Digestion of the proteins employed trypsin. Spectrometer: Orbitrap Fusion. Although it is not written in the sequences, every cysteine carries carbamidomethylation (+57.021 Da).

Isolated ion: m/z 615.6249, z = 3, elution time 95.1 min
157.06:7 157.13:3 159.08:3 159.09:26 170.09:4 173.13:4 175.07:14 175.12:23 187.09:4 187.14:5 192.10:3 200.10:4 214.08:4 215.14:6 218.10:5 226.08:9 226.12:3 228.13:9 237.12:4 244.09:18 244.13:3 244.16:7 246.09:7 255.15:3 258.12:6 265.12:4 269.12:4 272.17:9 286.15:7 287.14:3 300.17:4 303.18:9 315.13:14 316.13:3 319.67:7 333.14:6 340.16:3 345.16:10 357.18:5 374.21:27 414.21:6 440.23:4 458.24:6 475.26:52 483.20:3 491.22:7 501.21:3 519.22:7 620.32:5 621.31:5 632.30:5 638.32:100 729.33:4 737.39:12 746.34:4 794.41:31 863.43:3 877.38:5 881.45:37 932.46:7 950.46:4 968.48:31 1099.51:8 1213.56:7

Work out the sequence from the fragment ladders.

The precursor is at m/z 615.6249, its charge is 3+, and its neutral mass is 1843.853 Da.

The y ions, taken from the C-terminus, build up from water plus a proton (19.018):
y1 175.12: +156.10 = R
y2 303.18: +128.06 = Q
y3 374.21: +71.03 = A
y4 475.26: +101.05 = T
y5 638.32: +163.06 = Y
y6 737.39: +99.07 = V
y7 794.41: +57.02 = G
y8 881.45: +87.04 = S
y9 968.48: +87.03 = S
y10 1099.51: +131.03 = M
y11 1213.56: +114.05 = N
From the final y ion to the whole peptide (MH+): 631.30 = a stretch that the mass alone does not identify

b series | from N-terminus | start H+ (1.007):
b2 175.07: +174.06 = maybe S + S
b4 333.14: +158.07 = a mass that would fit A + S, or G + T
b5 519.22: +186.08 = W
b6 632.30: +113.08 = L/I
b8 877.38: +245.08 = a mass that would fit M + N

Combined: {174.06}{158.07}WLNMSSGVYTAQR. These steps give only the mass of each gap. I and L are not distinguished.

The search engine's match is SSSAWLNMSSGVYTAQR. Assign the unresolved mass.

174.06 = SS (calculated 174.064)
158.07 = SA (calculated 158.069)
Total: 1843.852 Da calculated, 1843.853 Da from the precursor.

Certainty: 0.99
Fragment annotation: 157.06 [b(2)-H2O], 159.08 [SA internal], 159.09 [immonium W], 175.07 [b(2)], 175.12 [y(1)], 200.10 [AQ internal], 218.10 [NM-CO internal], 226.12 [SGV-H2O internal], 228.13 [LN internal], 237.12 [YT-CO internal], 244.09 [b(3)-H2O], 244.13 [SGV internal], 246.09 [NM internal], 258.12 [AW internal], 265.12 [YT internal], 272.17 [WL-CO internal], 286.15 [y(2)-NH3], 300.17 [WL internal], 303.18 [y(2)], 315.13 [b(4)-H2O], 319.67 [y(5)^2], 333.14 [b(4)], 345.16 [SAW internal], 357.18 [y(3)-NH3], 374.21 [y(3)], 414.21 [WLN internal], 458.24 [y(4)-NH3], 475.26 [y(4)], 491.22 [a(5)], 501.21 [b(5)-H2O], 519.22 [b(5)], 620.32 [y(5)-H2O], 632.30 [b(6)], 638.32 [y(5)], 737.39 [y(6)], 794.41 [y(7)], 863.43 [y(8)-H2O], 877.38 [b(8)], 881.45 [y(8)], 950.46 [y(9)-H2O], 968.48 [y(9)], 1099.51 [y(10)], 1213.56 [y(11)]